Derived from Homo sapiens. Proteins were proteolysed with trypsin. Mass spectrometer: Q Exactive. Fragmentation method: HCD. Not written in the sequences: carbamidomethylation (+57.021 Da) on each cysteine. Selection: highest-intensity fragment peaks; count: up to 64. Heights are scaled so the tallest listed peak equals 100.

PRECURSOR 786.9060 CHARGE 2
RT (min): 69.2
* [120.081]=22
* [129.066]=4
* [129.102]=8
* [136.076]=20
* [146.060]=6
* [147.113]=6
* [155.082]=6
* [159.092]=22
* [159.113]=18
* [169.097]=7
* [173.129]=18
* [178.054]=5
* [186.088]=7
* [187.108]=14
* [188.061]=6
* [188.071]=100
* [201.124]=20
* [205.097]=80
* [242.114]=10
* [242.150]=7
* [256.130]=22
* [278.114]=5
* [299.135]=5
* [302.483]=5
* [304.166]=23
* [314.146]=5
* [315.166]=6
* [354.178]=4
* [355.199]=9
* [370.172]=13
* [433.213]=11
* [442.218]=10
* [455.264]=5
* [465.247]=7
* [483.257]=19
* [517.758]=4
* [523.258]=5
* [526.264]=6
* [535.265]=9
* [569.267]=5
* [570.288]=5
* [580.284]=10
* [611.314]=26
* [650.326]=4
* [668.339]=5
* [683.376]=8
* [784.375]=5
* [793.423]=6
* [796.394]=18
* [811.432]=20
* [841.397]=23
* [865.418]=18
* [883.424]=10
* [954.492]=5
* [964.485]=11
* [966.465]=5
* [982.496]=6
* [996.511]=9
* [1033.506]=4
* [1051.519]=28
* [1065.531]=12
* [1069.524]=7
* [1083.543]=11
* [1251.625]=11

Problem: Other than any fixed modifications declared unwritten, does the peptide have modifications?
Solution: Modifications to report: none.

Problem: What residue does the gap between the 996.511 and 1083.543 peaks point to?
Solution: The observed gap, 87.032, agrees with the residue mass of serine (S), 87.032.

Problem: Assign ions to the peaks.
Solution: y1 +W 205.10 | y2 +V 304.17 | b2 +VT 201.12 | b4 +PG 355.20 | b7 +SGA 570.29 | b8 +L 683.38 | b9 +Q 811.43 | b11 +GQ 996.51 | b12 +S 1083.54 | b9-H2O 793.42 | b12-H2O 1065.53 | b14-H2O 1251.63 | a2 173.13 | internal PGS 242.11 | internal GAL 242.15 | internal TPG 256.13 | internal PGSG 299.14 | internal QGQ 314.15 | internal QSV 315.17 | internal PGSGA 370.17 | internal PGSGAL 483.26 | immonium W 159.09

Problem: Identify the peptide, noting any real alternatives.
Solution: VTPGSGALQGQSVSVW
Confidence: near certain